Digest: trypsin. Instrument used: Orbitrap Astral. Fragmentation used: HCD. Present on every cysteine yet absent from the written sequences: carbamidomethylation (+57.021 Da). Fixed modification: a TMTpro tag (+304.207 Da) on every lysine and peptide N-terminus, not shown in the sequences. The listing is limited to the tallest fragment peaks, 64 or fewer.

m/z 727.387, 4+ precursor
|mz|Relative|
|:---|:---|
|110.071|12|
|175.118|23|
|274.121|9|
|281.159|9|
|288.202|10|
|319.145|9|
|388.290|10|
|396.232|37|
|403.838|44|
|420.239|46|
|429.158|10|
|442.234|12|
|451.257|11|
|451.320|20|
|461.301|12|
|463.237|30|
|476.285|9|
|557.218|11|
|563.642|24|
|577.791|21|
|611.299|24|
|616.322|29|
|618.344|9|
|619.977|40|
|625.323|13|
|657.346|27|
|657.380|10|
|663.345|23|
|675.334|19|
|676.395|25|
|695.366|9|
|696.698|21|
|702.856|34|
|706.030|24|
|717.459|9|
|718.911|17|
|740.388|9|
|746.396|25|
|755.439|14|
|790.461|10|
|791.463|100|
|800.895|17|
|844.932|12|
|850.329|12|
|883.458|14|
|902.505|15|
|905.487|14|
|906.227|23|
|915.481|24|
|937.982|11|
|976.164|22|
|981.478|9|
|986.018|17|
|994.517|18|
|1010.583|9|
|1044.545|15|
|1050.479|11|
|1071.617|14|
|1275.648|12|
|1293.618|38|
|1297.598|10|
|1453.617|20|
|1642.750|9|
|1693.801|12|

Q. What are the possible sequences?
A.
  DPTQHKEDEGEIQPENK - 99%

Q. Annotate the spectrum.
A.
110.071: imm. H
396.232: y4++
420.239: b1
442.234: b5++
451.257: y5-H2O++
451.320: y1
618.344: b3
663.345: b12+++
676.395: y3-H2O
706.030: b13+++
746.396: b4
791.463: y4
844.932: b9++
883.458: b5
902.505: y5-NH3
937.982: b11++
986.018: b12-NH3++
994.517: b12++